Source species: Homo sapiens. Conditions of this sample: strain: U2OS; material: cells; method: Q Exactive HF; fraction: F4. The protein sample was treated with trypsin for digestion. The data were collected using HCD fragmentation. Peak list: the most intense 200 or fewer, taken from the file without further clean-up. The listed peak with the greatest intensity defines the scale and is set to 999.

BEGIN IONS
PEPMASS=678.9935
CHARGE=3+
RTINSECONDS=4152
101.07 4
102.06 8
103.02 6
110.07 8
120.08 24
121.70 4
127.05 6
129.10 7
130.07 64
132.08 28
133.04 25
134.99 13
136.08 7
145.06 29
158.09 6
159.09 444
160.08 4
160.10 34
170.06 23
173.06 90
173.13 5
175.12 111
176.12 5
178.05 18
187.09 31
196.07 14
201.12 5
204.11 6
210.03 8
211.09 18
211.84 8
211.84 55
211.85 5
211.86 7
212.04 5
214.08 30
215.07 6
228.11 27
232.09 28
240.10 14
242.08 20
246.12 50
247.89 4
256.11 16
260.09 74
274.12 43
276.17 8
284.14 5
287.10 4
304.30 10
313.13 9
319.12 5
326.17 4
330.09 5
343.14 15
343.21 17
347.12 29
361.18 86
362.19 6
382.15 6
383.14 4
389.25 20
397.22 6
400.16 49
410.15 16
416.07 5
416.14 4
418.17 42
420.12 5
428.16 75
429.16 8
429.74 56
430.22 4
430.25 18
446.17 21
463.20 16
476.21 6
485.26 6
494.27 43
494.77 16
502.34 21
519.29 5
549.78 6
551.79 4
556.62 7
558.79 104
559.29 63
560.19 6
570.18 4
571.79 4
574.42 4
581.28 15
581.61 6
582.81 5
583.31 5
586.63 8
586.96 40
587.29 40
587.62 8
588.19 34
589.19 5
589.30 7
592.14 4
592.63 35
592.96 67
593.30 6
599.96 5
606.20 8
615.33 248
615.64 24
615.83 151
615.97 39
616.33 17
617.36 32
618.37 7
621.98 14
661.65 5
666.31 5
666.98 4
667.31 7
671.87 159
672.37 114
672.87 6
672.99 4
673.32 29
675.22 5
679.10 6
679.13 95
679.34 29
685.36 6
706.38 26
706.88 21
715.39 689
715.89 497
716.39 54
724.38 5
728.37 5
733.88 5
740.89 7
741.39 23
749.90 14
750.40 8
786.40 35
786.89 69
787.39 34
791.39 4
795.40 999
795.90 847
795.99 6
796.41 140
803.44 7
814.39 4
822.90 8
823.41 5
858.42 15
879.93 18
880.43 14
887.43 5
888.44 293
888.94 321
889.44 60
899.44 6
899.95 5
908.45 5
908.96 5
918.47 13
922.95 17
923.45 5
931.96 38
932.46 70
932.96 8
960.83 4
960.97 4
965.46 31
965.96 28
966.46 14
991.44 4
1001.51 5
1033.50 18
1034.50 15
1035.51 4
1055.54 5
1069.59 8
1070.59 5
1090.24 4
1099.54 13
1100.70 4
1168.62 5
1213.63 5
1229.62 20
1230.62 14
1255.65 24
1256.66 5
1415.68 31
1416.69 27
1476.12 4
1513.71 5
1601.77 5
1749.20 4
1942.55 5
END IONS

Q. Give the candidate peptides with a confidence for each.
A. DGSWC(+57.02)SILEELRLDADR
Certainty: very high
Not ruled out: nothing close

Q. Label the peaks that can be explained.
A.
- immonium E, 102.06
- immonium C(cam), 133.04
- a2, 145.06
- y1-NH3, 158.09
- immonium W, 159.09
- immonium W isotope, 160.10
- b2, 173.06
- SI-CO internal, 173.13
- y1, 175.12
- y1 isotope, 176.12
- SI internal, 201.12
- a3, 232.09
- b3-H2O, 242.08
- SW-CO internal, 246.12
- SW-H2O internal, 256.11
- b3, 260.09
- SW internal, 274.12
- WC(+57.02)-CO internal, 319.12
- WC(+57.02) internal, 347.12
- y3, 361.18
- y3 isotope, 362.19
- a4, 418.17
- b4-H2O, 428.16
- b4-H2O isotope, 429.16
- y7^2+, 429.74
- y7^2+ isotope, 430.25
- b4, 446.17
- y4, 476.21
- y8-H2O^2+, 485.26
- y8^2+, 494.27
- y8^2+ isotope, 494.77
- y9-H2O^2+, 549.78
- y9^2+, 558.79
- y9^2+ isotope, 559.29
- b5-H2O, 588.19
- b5-H2O isotope, 589.19
- y5, 589.30
- y14^3+, 592.63
- y14^3+ isotope, 592.96
- y14^3+ 2nd isotope, 593.30
- b5, 606.20
- y10^2+, 615.33
- y10^2+ isotope, 615.83
- y10^2+ 2nd isotope, 616.33
- y11^2+, 671.87
- y11^2+ isotope, 672.37
- y11^2+ 2nd isotope, 672.87
- p-H2O^3+, 672.99
- p-NH3^3+, 673.32
- b6-H2O, 675.22
- y12-H2O^2+, 706.38
- y12-H2O^2+ isotope, 706.88
- y12^2+, 715.39
- y12^2+ isotope, 715.89
- y12^2+ 2nd isotope, 716.39
- y6-NH3, 728.37
- y13-H2O^2+, 786.40
- y13-NH3^2+, 786.89
- y13-NH3^2+ isotope, 787.39
- y13^2+, 795.40
- y13^2+ isotope, 795.90
- y13^2+ 2nd isotope, 796.41
- y14-NH3^2+, 879.93
- y14-NH3^2+ isotope, 880.43
- y14^2+, 888.44
- y14^2+ isotope, 888.94
- y14^2+ 2nd isotope, 889.44
- y15-H2O^2+, 922.95
- y15-H2O^2+ isotope, 923.45
- y15^2+, 931.96
- y15^2+ isotope, 932.46
- y15^2+ 2nd isotope, 932.96
- y9-NH3, 1099.54